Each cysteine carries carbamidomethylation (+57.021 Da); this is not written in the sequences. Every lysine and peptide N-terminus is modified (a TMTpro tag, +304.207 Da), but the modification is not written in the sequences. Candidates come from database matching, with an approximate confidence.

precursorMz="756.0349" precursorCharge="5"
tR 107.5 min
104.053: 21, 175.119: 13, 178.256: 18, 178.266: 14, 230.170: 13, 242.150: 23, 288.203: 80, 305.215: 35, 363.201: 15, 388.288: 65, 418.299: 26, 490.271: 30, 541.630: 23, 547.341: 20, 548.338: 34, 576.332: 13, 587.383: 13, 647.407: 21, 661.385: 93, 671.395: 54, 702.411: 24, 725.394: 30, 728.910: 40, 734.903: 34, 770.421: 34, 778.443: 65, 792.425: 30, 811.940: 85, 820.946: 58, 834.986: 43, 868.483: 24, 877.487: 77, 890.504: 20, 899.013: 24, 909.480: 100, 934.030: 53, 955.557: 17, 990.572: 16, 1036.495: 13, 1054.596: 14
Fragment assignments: 909.48 (y8+); 661.39 (b3+); 811.94 (b9-H2O++); 288.20 (y2+); 877.49 (b10++); 778.44 (y11++); 820.95 (b9++); 671.40 (y9++); 934.03 (b11++); 834.99 (y12++); 728.91 (y10++); 305.22 (cleaved tag); 770.42 (b8++); 548.34 (internal DK); 734.90 (b7++); 792.43 (b4+); 725.39 (y6+); 418.30 (b1+); 899.01 (y13++); 868.48 (b10-H2O++); 242.15 (internal LQ); 647.41 (internal VDK); 104.05 (Imm-M); 547.34 (b2+); 890.50 (y13-NH3++); 955.56 (y14++); 990.57 (b12++); 363.20 (y6++); 1054.60 (b13++); 1036.50 (b6+); 175.12 (y1+)
Top candidate: IENMEDKATLILQIVDKPSPPQDIR
Confidence in the match: 0.99
Other candidates: none
Modifications: only the fixed ones | Calculated monoisotopic mass: 3775.1375 Da | Error: +0.2 ppm | Share of listed intensity explained: 85% | Bond coverage: 19 of 24 | Protein: Myosin-binding protein C, cardiac-type (Mybpc3, O70468) | Taxon: Mus musculus | Measured neutral mass: 3775.138 Da

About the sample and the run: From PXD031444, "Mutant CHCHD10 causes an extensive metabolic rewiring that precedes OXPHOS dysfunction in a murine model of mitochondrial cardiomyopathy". The material is from Mus musculus. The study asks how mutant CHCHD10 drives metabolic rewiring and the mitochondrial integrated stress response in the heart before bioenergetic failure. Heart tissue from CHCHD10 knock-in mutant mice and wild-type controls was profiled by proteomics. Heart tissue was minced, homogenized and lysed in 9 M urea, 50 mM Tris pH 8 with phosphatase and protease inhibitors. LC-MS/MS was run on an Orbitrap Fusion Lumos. Cleaved with trypsin. Fragmentation was carried out by HCD, with Orbitrap Fusion Lumos as the instrument.